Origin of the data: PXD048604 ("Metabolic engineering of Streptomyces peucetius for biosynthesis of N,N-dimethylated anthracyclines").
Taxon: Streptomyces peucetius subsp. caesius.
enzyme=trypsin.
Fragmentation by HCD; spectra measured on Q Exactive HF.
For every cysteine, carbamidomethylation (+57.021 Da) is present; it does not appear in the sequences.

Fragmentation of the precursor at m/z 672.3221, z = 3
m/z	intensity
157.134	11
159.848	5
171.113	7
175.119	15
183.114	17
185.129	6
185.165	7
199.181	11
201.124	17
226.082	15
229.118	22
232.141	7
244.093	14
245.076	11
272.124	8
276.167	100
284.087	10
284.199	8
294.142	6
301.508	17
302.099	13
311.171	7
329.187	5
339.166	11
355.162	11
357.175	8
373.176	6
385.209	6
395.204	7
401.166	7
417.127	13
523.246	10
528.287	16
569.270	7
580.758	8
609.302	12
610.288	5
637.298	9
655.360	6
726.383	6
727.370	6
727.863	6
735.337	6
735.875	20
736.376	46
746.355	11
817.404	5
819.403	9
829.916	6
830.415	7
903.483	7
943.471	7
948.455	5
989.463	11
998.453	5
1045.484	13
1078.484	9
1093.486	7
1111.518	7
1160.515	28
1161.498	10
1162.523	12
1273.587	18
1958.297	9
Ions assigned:
  276.167 y2
  1160.515 y11
  229.118 b2
  1273.587 y12
  201.124 a2
  175.119 y1
  302.099 internal DEG
  1045.484 y10
  417.127 internal DEGD
  609.302 y5
  746.355 y6
  284.087 internal DEG-H2O
  523.246 y10 2+
  637.298 y12 2+
  580.758 y11 2+
  272.124 internal GDV
  401.166 internal EGDV
  373.176 y3-H2O
  385.209 internal GDVI
  817.404 y7
Suggested sequence: LDEGDVIIDGGNAHFADTR
Est. probability: 99%
Modifications: none
Elemental formula: C85H131N25O32
Monoisotopic mass: 2013.9392 Da
Precursor error: +2.6 ppm
Matched intensity: 44%
Protein: 6-phosphogluconate dehydrogenase, decarboxylating (gndA, A0ABY6IFW0)
Protein positions: 93-111
Species: Streptomyces peucetius
Measured neutral mass: 2013.944 Da
Termini: one end was not made by the enzyme
Order not shown by the fragments: L1-D2, E3-I7, G10-N12, F15-D17